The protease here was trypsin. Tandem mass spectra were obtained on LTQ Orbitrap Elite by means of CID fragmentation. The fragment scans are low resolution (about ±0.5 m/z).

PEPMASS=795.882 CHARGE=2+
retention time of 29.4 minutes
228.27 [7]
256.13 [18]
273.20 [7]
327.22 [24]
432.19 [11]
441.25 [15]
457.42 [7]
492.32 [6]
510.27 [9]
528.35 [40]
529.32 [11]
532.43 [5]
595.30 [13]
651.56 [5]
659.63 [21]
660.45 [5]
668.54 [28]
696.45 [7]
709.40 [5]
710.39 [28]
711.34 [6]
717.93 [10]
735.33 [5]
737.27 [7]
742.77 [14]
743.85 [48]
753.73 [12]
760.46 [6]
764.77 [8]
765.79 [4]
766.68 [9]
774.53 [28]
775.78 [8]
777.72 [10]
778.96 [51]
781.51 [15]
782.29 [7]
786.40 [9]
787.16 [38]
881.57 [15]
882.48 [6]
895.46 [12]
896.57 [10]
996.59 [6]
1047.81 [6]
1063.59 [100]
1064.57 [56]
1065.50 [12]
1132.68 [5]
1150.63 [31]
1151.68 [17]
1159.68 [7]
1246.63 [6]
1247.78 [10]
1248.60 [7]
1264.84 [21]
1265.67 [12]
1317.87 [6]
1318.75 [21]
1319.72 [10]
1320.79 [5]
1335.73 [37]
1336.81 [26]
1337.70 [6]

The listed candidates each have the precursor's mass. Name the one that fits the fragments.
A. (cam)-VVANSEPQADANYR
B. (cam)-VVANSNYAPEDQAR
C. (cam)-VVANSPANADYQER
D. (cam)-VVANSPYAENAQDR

Answer: C

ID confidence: good
Explained peaks:
m/z 432.19: y3
m/z 595.30: y4
m/z 710.39: y5
m/z 781.51: y6
m/z 895.46: y7
m/z 1063.59: y9
m/z 532.43: y9++
m/z 1150.63: y10
m/z 1264.84: y11
m/z 1335.73: y12
m/z 717.93: y13++
m/z 256.13: b2
m/z 327.22: b3
m/z 441.25: b4
m/z 528.35: b5
m/z 696.45: b7
m/z 881.57: b9
m/z 996.59: b10
m/z 1159.68: b11
m/z 1132.68: y10-H2O
m/z 1246.63: y11-H2O
m/z 510.27: b5-H2O
m/z 228.27: a2
m/z 668.54: y12++ or a7
m/z 787.16: prec-H2O++
m/z 529.32: b5 M+1
m/z 711.34: y5 M+1
m/z 882.48: b9 M+1
m/z 1064.57: y9 M+1
m/z 1151.68: y10 M+1
m/z 1265.67: y11 M+1
m/z 1336.81: y12 M+1